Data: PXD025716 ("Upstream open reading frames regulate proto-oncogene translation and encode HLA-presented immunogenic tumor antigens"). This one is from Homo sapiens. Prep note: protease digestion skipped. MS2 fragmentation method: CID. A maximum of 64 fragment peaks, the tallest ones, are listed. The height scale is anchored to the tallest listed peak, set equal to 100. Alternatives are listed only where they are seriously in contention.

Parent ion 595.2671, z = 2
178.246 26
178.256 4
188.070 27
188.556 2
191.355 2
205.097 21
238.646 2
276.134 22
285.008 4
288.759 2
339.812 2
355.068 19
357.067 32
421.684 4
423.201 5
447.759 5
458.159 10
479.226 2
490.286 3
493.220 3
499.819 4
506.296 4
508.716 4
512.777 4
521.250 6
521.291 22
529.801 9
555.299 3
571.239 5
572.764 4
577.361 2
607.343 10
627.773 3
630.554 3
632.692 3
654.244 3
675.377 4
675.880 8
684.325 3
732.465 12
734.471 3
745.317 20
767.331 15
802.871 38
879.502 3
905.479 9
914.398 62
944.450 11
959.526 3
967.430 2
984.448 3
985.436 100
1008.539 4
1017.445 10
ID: ATDDNHIFAW, 0.99
PTMs: none; Molecular formula: C54H72N14O17; Share of listed intensity explained: 41%; Backbone bonds with an ion: 5 of 9; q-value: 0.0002; Source protein: Serine/threonine-protein kinase Nek9 (NEK9, Q8TD19); Position in protein: 665-674; Protein's organism: Homo sapiens; Precursor neutral mass: 1188.520 Da; Order not shown by the fragments: A1-T2, D3-H6
Annotation: 205.097: y1; 276.134: y2; 423.201: y3; 1017.445: y8; 654.244: b6; 767.331: b7; 914.398: b8; 985.436: b9; 493.220: b9^2+; 967.430: b9-18